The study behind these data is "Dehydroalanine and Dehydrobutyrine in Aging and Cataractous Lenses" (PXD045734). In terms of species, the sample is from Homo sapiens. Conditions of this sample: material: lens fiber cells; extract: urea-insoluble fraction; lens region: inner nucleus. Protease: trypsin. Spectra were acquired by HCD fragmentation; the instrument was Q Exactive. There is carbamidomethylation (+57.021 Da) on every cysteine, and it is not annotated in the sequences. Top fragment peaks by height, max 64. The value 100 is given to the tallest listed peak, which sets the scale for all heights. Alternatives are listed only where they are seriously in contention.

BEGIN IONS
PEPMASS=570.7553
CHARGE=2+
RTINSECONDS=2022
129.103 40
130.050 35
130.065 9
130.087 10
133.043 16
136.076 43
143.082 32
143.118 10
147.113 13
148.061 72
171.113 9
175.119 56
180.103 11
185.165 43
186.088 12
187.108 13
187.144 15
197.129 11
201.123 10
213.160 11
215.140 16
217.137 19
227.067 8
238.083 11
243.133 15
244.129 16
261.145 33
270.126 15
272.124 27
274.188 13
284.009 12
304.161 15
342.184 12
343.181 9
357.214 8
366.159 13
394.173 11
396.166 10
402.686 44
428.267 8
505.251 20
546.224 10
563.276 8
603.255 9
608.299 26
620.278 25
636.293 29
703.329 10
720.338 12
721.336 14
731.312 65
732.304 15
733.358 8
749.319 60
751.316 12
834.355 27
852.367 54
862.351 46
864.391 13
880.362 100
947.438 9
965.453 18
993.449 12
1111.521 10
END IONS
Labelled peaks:
148.061: y1 +E
261.145: y2 +I
749.319: b6
880.362: b7 +M
993.449: b8 +I
130.050: y1-H2O
243.133: y2-H2O
227.067: b2-H2O
603.255: b5-H2O
731.312: b6-H2O
732.304: b6-NH3
366.159: b6-H2O++
862.351: b7-H2O
852.367: a7
965.453: a8
505.251: int YRGQ
136.076: imm Y
Hits: {"EDYRGQMIE": "99%"}
Formula: C47H73N13O18S
Monoisotopic mass: 1139.4917 Da
Precursor mass error: +3.8 ppm
Source protein: Gamma-crystallin D (CRYGD, P07320)
Protein positions: 96-104
Species: Homo sapiens
Neutral mass: 1139.496 Da
Specificity: one end was not made by the enzyme
Residues whose order the peaks leave open: E1-Q6